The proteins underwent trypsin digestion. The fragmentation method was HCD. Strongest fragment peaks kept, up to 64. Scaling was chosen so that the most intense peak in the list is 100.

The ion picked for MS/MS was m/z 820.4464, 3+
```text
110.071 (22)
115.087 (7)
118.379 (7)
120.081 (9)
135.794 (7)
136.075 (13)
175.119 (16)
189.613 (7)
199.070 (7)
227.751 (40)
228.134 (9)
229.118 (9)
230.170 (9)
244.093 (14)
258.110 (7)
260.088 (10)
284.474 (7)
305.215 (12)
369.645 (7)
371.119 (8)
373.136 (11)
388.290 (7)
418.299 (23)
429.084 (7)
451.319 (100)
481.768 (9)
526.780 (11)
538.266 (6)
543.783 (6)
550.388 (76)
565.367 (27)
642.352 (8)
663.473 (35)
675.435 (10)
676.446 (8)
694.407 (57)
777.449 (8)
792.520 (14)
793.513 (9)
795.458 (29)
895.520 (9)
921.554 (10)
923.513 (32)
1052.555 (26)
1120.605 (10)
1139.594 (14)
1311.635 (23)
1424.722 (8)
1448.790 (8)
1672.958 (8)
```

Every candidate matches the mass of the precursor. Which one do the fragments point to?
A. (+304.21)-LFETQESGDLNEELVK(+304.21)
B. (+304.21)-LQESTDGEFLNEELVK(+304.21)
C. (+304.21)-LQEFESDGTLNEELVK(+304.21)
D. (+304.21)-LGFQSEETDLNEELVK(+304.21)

The answer is A. Number of matched b and y ions: 14 for A, 8 for B, 8 for C and 8 for D.

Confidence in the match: secure
What each peak is: {"imm. F": 120.081, "int(LN)": 228.134, "int(DL)": 229.118, "int(NE)": 244.093, "int(QE)": 258.110, "int(SGD)": 260.088, "whole tag": 305.215, "int(NEE)": 373.136, "b(1)": 418.299, "y(1)": 451.319, "y(2)": 550.388, "b(2)": 565.367, "y(3)": 663.473, "b(3)": 694.407, "b(4)-H2O": 777.449, "y(4)": 792.520, "b(4)": 795.458, "a(5)": 895.520, "y(5)": 921.554, "b(5)": 923.513, "b(6)": 1052.555, "b(7)": 1139.594, "b(9)": 1311.635, "b(10)": 1424.722}